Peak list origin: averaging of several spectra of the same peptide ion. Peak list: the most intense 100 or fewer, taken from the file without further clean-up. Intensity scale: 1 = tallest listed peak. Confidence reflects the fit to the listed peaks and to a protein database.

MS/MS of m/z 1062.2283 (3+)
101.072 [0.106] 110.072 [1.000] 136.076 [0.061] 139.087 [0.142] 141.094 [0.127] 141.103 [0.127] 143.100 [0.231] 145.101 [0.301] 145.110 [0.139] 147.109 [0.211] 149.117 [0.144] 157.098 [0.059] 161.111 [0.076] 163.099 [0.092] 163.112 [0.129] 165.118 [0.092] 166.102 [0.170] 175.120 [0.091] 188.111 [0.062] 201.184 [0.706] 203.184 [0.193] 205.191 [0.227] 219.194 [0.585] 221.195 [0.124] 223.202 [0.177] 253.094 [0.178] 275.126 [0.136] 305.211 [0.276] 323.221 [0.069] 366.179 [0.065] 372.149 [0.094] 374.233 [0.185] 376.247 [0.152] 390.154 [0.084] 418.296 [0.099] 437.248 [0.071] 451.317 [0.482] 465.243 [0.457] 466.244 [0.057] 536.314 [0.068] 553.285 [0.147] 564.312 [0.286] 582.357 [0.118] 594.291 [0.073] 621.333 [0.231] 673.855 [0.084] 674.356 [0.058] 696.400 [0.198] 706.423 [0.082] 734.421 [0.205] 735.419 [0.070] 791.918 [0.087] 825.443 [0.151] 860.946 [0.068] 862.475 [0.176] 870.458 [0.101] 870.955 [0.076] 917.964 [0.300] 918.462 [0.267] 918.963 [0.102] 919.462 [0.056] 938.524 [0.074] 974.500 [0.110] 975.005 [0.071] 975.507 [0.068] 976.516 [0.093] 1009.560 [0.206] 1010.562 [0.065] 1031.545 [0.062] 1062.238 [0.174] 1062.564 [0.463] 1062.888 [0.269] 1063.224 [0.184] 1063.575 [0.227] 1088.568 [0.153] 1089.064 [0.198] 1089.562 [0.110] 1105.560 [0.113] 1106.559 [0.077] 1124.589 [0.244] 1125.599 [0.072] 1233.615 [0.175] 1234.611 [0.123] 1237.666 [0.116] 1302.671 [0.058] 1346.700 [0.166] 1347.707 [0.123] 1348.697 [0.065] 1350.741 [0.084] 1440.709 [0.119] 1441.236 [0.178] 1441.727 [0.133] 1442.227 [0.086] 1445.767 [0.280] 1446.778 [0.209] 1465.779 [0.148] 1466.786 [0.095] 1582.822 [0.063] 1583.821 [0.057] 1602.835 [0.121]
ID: (itraq8)-C(cam)VGIQNEQLVHHDIIDAIENMK(itraq8)
Estimated probability: 0.99
Also possible: none in contention
Mods: an iTRAQ 8-plex tag on the N-terminus, carbamidomethylation on C1 and an iTRAQ 8-plex tag on K22; Formula: C123[13C]14H226N38[15N]2O42S2; Calculated mass: 3183.6630 Da; Intensity explained: 64%; Bonds covered: 21 of 21; Species: Escherichia coli; Order taken from the database: none
Peak identities: 101.07 is imm(Q), 110.07 is imm(H), 157.10 is int. VG, 253.09 is int. HD, 275.13 is int. HH, 305.21 is intact tag, 366.18 is int. HDI, 372.15 is int. QNE, 390.15 is int. HHD, 437.25 is a1, 451.32 is y1, 465.24 is b1, 466.24 is b1 13C, 536.31 is a2, 564.31 is b2, 582.36 is y2, 621.33 is b3, 696.40 is y3, 706.42 is a4, 734.42 is b4, 735.42 is b4 13C, 791.92 is b11²⁺, 825.44 is y4, 862.48 is b5, 870.46 is y12²⁺, 870.96 is y12²⁺ 13C, 917.96 is b13²⁺, 918.46 is b13²⁺ 13C, 918.96 is b13²⁺ 13C2, 919.46 is b13²⁺ 13C3, 938.52 is y5, 974.50 is b14²⁺, 975.01 is b14²⁺ 13C, 975.51 is b14²⁺ 13C2, 976.52 is b6, 1009.56 is y6, 1010.56 is y6 13C, 1031.55 is y15-H2O²⁺, 1062.24 is precursor³⁺, 1062.56 is precursor³⁺ 13C, 1062.89 is precursor³⁺ 13C2, 1063.22 is precursor³⁺ 13C3, 1088.57 is b16²⁺, 1089.06 is b16²⁺ 13C, 1089.56 is b16²⁺ 13C2, 1105.56 is b7, 1106.56 is b7 13C, 1124.59 is y7, 1125.60 is y7 13C, 1233.62 is b8, 1234.61 is b8 13C, 1237.67 is y8, 1302.67 is y20-NH3²⁺, 1346.70 is b9, 1347.71 is b9 13C, 1348.70 is b9 13C2, 1350.74 is y9, 1445.77 is b10, 1446.78 is b10 13C, 1465.78 is y10, 1466.79 is y10 13C, 1582.82 is b11, 1583.82 is b11 13C, 1602.84 is y11

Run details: Origin (species): Escherichia coli. Fragment ions were generated by HCD.